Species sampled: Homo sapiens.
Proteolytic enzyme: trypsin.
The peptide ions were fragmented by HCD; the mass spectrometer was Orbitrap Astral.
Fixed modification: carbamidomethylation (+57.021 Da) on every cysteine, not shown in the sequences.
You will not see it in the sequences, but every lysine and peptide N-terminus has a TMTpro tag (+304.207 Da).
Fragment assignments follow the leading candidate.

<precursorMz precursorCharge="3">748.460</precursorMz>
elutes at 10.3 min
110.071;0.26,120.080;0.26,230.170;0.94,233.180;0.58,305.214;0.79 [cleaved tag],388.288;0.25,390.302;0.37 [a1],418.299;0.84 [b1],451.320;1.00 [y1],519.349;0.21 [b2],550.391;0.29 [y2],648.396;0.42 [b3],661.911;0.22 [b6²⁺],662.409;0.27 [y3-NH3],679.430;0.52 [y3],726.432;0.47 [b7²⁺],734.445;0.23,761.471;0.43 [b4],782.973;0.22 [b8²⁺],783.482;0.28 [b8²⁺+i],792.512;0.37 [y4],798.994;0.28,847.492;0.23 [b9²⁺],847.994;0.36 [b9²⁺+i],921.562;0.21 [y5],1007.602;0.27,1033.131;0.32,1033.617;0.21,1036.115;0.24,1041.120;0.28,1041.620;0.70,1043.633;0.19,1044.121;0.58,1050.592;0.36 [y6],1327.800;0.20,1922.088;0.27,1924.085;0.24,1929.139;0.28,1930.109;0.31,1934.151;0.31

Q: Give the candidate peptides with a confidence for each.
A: ITELKEEIEVK (confidence 99%)

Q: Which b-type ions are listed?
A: b1, b2, b3, b4, b6, b7, b8 and b9.

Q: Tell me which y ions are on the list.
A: y1, y2, y3, y4, y5 and y6.

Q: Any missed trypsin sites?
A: Cleavage was missed after K5, for a total of 1.